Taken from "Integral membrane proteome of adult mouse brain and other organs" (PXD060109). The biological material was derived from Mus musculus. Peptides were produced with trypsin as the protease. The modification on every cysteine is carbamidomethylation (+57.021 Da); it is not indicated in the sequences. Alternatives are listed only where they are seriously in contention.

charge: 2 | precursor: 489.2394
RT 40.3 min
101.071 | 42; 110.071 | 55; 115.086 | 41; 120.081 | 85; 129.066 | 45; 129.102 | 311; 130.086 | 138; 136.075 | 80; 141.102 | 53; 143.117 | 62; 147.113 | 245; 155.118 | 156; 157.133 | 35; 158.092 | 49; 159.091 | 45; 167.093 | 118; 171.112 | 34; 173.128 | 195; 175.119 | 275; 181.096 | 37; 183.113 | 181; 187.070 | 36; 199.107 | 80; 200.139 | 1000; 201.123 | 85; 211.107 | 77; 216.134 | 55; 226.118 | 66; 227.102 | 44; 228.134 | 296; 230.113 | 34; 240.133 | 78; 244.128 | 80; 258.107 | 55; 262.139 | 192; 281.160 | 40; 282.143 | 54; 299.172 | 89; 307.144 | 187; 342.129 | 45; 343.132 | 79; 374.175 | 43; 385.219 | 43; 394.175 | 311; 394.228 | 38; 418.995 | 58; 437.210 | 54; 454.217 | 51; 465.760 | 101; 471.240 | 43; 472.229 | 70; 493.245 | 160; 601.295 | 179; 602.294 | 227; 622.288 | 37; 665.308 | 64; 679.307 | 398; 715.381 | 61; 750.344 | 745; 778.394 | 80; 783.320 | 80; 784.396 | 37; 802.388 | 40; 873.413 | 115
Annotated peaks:
101.071: internal AG-CO
129.066: internal AG
129.102: y1-H2O+
130.086: y1-NH3+
147.113: y1+
187.070: internal GE
200.139: a2+
211.107: b2-NH3+
228.134: b2+
258.107: internal AGE
281.160: b3-H2O+
282.143: b3-NH3+
299.172: b3+
307.144: y2+
394.175: y3+
493.245: y4+
622.288: y5+
679.307: y6+
750.344: y7+
ID: NLAGEVSCK
Conf.: 99%
Modified residues: only the fixed ones | Monoisotopic mass: 976.4648 Da | Share of listed intensity explained: 53% | Protein match: Striated muscle-specific serine/threonine-protein kinase (Speg, Q62407) | Protein's organism: Mus musculus | Measured neutral mass: 976.464 Da